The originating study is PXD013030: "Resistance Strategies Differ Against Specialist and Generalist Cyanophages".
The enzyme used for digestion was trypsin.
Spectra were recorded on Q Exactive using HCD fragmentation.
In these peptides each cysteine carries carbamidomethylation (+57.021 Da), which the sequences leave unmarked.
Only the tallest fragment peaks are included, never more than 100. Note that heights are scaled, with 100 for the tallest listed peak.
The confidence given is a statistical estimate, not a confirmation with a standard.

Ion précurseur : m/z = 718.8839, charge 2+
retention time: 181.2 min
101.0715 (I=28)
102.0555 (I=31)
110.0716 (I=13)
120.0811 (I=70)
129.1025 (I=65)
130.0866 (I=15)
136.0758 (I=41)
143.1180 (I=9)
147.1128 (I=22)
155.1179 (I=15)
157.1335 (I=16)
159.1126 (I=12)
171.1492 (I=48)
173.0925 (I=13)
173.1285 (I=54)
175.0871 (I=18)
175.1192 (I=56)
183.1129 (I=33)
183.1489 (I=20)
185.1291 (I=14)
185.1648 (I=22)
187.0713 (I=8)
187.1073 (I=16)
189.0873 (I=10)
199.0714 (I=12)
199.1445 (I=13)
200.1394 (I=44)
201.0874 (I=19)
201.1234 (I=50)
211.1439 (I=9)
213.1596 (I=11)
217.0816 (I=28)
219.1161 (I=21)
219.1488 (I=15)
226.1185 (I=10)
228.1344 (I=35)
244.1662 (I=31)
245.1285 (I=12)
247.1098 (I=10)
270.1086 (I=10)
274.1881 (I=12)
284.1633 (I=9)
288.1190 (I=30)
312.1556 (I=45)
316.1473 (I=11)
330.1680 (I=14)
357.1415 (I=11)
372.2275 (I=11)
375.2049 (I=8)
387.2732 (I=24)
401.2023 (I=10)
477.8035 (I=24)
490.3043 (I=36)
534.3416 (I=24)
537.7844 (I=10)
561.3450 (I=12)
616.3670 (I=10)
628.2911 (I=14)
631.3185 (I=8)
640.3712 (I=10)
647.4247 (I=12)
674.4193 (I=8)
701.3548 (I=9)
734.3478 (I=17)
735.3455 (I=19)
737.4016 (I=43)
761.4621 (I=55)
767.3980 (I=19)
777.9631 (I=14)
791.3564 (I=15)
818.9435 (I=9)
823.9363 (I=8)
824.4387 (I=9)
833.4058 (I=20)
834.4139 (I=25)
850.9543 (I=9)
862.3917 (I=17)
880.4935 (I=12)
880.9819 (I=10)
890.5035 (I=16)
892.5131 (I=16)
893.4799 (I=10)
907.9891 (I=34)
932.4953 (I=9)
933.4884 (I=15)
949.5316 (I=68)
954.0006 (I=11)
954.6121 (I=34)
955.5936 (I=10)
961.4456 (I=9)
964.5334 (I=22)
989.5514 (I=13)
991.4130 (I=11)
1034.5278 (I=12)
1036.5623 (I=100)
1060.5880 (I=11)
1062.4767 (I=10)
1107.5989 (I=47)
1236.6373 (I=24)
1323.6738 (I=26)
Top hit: ISEASGMNLFLVR
Probability: 99%
Modifications: none
Chemical formula: C63H105N17O19S
Calculated mass: 1435.7493 Da
Error: +2.7 ppm
Backbone bonds with an ion: 12 of 12
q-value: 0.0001
Ions assigned: y9 = 1036.5623, imm F = 120.0811, y8 = 949.5316, y1 = 175.1192, y6 = 761.4621, a2 = 173.1285, b2 = 201.1234, y10 = 1107.5989, b3-H2O = 312.1556, b2-H2O = 183.1129, imm E = 102.0555, SEA internal = 288.1190, y12 = 1323.6738, y3 = 387.2732, y11 = 1236.6373, y4 = 534.3416, y7 = 892.5131, b3 = 330.1680, y2 = 274.1881, y5 = 647.4247, SEA-H2O internal = 270.1086, b4 = 401.2023, y8-NH3 = 932.4953, NLF internal = 375.2049